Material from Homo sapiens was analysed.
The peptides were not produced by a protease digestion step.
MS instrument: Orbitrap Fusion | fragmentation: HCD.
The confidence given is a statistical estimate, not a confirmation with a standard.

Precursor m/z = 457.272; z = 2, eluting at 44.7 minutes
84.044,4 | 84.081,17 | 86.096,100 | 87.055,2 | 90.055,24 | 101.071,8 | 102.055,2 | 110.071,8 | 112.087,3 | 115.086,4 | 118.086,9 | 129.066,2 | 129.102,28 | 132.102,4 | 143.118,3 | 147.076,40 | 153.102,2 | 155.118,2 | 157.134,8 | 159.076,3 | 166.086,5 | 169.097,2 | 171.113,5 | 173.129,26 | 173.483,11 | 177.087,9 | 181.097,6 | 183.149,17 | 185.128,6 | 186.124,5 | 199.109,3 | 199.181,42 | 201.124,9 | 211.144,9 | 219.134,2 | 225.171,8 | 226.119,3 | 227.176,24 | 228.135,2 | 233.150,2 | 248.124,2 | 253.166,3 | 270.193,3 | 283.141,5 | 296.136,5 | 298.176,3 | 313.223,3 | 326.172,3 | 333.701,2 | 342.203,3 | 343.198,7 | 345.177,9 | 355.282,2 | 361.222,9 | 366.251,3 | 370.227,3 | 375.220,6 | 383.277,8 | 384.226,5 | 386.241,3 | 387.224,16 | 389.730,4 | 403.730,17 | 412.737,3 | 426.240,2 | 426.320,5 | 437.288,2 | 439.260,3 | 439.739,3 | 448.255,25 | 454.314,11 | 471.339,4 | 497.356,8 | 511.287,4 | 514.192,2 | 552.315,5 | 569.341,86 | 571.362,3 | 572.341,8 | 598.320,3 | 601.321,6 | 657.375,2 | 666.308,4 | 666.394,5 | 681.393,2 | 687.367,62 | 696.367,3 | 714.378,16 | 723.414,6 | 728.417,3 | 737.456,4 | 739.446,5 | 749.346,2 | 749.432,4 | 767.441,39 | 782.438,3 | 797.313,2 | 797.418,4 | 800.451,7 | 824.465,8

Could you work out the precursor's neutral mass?
By the relation M = (m/z − 1.00728) × 2, M is 912.529 Da.

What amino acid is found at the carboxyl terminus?
Residue: alanine (A).

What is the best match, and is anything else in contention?
LLDGKPISA, probability 99%

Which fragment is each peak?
{"imm. K-NH3": 84.081, "imm. L/I": 86.096, "y1": 90.055, "y2-H2O": 159.076, "y2": 177.087, "a2": 199.181, "b2": 227.176, "internal-PIS": 298.176, "b3": 342.203, "y4": 387.224, "y6": 572.341, "y7": 687.367, "b7": 737.456, "y8-H2O": 782.438, "y8": 800.451}
Looks chimeric with: RLLADPTGA/2 at m/z 457.26, with y2 147.076, y3 248.124, b2 270.193, y4 345.177, b3 383.277, b4 454.314, b5 569.341, b6 666.394, b7 767.441, b8 824.465